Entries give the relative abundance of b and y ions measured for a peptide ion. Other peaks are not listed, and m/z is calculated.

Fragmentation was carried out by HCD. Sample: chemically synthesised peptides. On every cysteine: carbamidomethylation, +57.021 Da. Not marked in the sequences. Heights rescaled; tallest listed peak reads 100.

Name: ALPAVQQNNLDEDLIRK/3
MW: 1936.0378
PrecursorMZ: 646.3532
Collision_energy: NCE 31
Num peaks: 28
147.113 8 y1+
185.128 31 b2+
265.195 13 y4++
282.181 6 b3+
303.214 12 y2+
322.708 10 y5++
353.218 1 b4+
387.229 12 y6++
416.298 12 y3+
444.743 11 y7++
501.285 19 y8++
529.382 18 y4+
615.328 16 y10++
644.409 17 y5+
679.357 10 y11++
743.386 37 y12++
773.452 23 y6+
792.921 26 y13++
828.439 25 y14++
876.966 81 y15++
888.479 100 y7+
933.508 6 y16++
1001.563 6 y8+
1115.605 9 y9+
1164.601 8 b11+
1229.648 17 y10+
1357.707 6 y11+
1584.834 1 y13+

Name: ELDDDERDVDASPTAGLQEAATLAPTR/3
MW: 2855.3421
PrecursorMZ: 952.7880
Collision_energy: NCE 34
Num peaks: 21
175.119 90 y1+
243.134 23 b2+
373.219 85 y3+
444.257 79 y4+
557.341 23 y5+
637.263 11 b11++
658.388 62 y6+
729.425 65 y7+
800.462 77 y8+
929.505 100 y9+
1057.564 87 y10+
1087.454 15 b9+
1170.648 24 y11+
1202.481 48 b10+
1227.669 49 y12+
1273.518 36 b11+
1298.706 26 y13+
1360.550 90 b12+
1496.807 23 y15+
1629.688 18 b15+
1686.709 15 b16+

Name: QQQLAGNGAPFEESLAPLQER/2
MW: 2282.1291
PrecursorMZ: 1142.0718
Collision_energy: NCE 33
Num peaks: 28
175.119 12 y1+
257.124 19 b2+
304.162 5 y2+
385.183 16 b3+
432.220 5 y3+
498.267 4 b4+
545.304 2 y4+
569.304 3 b5+
626.326 3 b6+
642.357 63 y5+
708.362 2 y12++
713.394 24 y6+
740.369 1 b7+
826.478 7 y7+
868.427 2 b9+
913.510 23 y8+
1042.553 17 y9+
1171.595 10 y10+
1241.591 1 b12+
1318.664 4 y11+
1415.717 100 y12+
1486.754 9 y13+
1543.775 24 y14+
1641.787 1 b16+
1657.818 8 y15+
1714.839 27 y16+
1785.877 17 y17+
1898.961 6 y18+

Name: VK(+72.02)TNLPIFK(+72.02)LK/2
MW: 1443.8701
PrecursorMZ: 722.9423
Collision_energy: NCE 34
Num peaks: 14
147.113 11 y1+
260.197 11 y2+
300.192 53 b2+
401.239 14 b3+
409.263 1 y6++
460.313 25 y3+
515.282 10 b4+
607.381 27 y4+
628.366 8 b5+
720.465 3 y5+
817.518 100 y6+
930.602 13 y7+
1044.645 20 y8+
1145.693 62 y9+

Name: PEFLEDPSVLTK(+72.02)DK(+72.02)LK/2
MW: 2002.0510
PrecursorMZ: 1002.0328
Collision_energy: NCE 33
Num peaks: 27
147.113 9 y1+
227.103 71 b2+
260.197 4 y2+
374.171 70 b3+
460.313 12 y3+
487.255 14 b4+
575.340 13 y4+
616.298 13 b5+
636.874 3 y10++
694.388 1 y11++
731.325 29 b6+
775.456 13 y5+
828.377 1 b7+
876.504 23 y6+
915.409 2 b8+
989.588 26 y7+
1014.478 2 b9+
1088.656 6 y8+
1127.562 1 b10+
1175.688 10 y9+
1272.741 100 y10+
1387.768 28 y11+
1516.810 20 y12+
1543.753 1 b13+
1629.895 8 y13+
1776.963 5 y14+
1906.005 1 y15+

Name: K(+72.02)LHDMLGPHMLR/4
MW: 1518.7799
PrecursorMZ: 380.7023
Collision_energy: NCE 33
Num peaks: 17
175.119 100 y1+
226.137 7 b3++
278.655 40 y4++
283.650 10 b4++
288.203 64 y2+
327.181 23 y5++
355.692 36 y6++
402.867 25 y10+++
412.234 12 y7++
419.243 53 y3+
535.268 14 y9++
556.302 43 y4+
566.293 27 b4+
653.355 25 y5+
697.334 8 b5+
710.377 46 y6+
823.461 17 y7+

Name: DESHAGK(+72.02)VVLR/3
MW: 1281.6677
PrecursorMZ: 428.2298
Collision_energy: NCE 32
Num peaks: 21
175.119 100 y1+
194.139 4 y3++
245.077 13 b2+
270.606 1 b5++
288.203 43 y2+
299.117 6 b6++
343.732 5 y5++
387.271 90 y3+
399.175 18 b7++
469.168 10 b4+
476.290 12 y8++
486.340 45 y4+
519.806 30 y9++
540.205 8 b5+
597.226 8 b6+
686.456 4 y5+
743.477 20 y6+
797.342 17 b7+
814.515 25 y7+
896.411 6 b8+
951.573 1 y8+

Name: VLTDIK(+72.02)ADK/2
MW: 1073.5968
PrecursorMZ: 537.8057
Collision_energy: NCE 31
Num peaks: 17
147.113 22 y1+
213.160 37 b2+
262.140 7 y2+
267.150 1 y4++
314.207 7 b3+
323.692 1 y5++
333.177 13 y3+
429.234 5 b4+
431.729 4 y7++
533.293 18 y4+
542.318 2 b5+
646.377 16 y5+
761.404 20 y6+
813.472 1 b7+
862.452 100 y7+
928.499 1 b8+
975.536 16 y8+

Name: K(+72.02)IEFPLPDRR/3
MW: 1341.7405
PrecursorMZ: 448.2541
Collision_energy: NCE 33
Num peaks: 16
166.114 23 y2++
175.119 80 y1+
272.154 29 y4++
314.207 10 b2+
328.696 8 y5++
331.220 56 y2+
377.222 80 y6++
443.250 17 b3+
450.756 74 y7++
506.771 34 b8++
515.277 100 y8++
543.300 31 y4+
571.819 64 y9++
590.318 6 b4+
656.384 7 y5+
753.437 19 y6+

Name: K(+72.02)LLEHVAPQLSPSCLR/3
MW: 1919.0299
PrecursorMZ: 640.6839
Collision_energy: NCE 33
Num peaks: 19
175.119 18 y1+
288.203 5 y2+
314.207 12 b2+
347.200 12 b5++
396.734 13 b6++
427.292 5 b3+
432.253 20 b7++
480.779 8 b8++
544.809 14 b9++
556.334 7 b4+
601.351 2 b10++
693.393 35 b5+
719.350 3 y6+
792.461 30 b6+
803.922 5 y14++
832.435 5 y7+
863.499 100 b7+
1088.610 27 b9+
1201.694 2 b10+

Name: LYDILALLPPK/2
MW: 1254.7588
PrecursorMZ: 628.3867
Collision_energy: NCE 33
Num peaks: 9
147.113 16 y1+
244.166 18 y2+
277.155 13 b2+
341.218 100 y3+
392.182 25 b3+
454.302 9 y4+
638.424 12 y6+
751.508 16 y7+
979.619 23 y9+

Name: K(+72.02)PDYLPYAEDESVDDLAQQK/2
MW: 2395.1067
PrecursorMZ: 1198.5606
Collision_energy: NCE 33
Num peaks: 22
147.113 6 y1+
275.171 14 y2+
298.176 28 b2+
403.230 9 y3+
413.203 100 b3+
474.267 35 y4+
576.266 90 b4+
587.351 36 y5+
689.350 54 b5+
702.378 29 y6+
817.405 28 y7+
916.473 12 y8+
949.467 10 b7+
1003.505 18 y9+
1132.548 19 y10+
1247.575 10 y11+
1376.618 11 y12+
1447.655 11 y13+
1610.718 7 y14+
1707.771 79 y15+
1809.770 6 b15+
1820.855 7 y16+

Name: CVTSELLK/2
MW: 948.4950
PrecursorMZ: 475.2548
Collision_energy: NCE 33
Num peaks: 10
147.113 40 y1+
260.106 18 b2+
260.197 31 y2+
361.154 7 b3+
373.281 16 y3+
502.324 7 y4+
577.229 3 b5+
589.356 22 y5+
690.403 100 y6+
789.472 10 y7+

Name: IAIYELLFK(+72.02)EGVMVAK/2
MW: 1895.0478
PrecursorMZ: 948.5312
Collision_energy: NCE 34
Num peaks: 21
147.113 24 y1+
185.128 79 b2+
218.150 54 y2+
298.213 50 b3+
317.218 25 y3+
448.259 65 y4+
461.276 22 b4+
540.792 3 y9++
547.327 15 y5+
590.318 70 b5+
604.349 59 y6+
703.403 41 b6+
733.391 49 y7+
816.487 7 b7+
933.507 64 y8+
963.555 3 b8+
1080.576 100 y9+
1193.660 69 y10+
1306.744 37 y11+
1435.786 32 y12+
1598.850 24 y13+